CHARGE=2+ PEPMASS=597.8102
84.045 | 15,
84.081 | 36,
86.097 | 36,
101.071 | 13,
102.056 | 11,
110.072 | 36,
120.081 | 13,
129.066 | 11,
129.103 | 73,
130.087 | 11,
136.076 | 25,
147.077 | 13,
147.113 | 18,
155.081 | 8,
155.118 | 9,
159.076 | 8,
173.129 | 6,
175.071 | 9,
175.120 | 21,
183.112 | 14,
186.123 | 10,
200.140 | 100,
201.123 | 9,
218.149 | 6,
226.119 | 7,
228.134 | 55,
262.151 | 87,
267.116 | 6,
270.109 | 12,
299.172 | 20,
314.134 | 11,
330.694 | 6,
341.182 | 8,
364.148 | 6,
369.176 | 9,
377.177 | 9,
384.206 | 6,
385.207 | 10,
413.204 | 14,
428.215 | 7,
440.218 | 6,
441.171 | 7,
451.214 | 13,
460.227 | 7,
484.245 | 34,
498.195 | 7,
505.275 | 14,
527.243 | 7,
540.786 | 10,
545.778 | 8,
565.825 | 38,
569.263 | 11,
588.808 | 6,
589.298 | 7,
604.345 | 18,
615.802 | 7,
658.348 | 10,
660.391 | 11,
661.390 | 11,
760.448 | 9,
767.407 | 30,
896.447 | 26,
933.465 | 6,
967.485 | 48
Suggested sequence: NLAEYVKDSR
How sure: very high, 99%
Modifications: none
Calculated mass: 1193.6041 Da
Precursor error: +1.5 ppm
From protein: Nuclear RNA export factor 1 (Nxf1, Q99JX7)
Protein positions: 430-439
Observed mass: 1193.606 Da
Residues whose order the peaks leave open: none
Annotation: 84.045 is immonium E-H2O, 84.081 is immonium K-NH3, 86.097 is immonium L/I, 102.056 is immonium E, 136.076 is immonium Y, 175.120 is y1, 200.140 is a2, 228.134 is b2, 262.151 is y2, 299.172 is b3, 364.148 is int(AEY), 377.177 is y3, 384.206 is y6²⁺, 428.215 is b4, 440.218 is y7-NH3²⁺, 484.245 is y8²⁺, 505.275 is y4, 540.786 is y9²⁺, 588.808 is p-H2O²⁺, 589.298 is p-NH3²⁺, 604.345 is y5, 767.407 is y6, 896.447 is y7, 933.465 is b8, 967.485 is y8

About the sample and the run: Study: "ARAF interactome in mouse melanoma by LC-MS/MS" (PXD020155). Sample origin: Mus musculus. Experimental condition: strain: NRAS-mutated mouse melanoma cells; material: cultured melanoma cells; medium: HAM F-12 with 10% fetal bovine serum; extract: anti-ARAF immunoprecipitation, on-bead tryptic digest. The proteins underwent trypsin digestion. Recorded with HCD fragmentation (instrument: Q Exactive HF-X).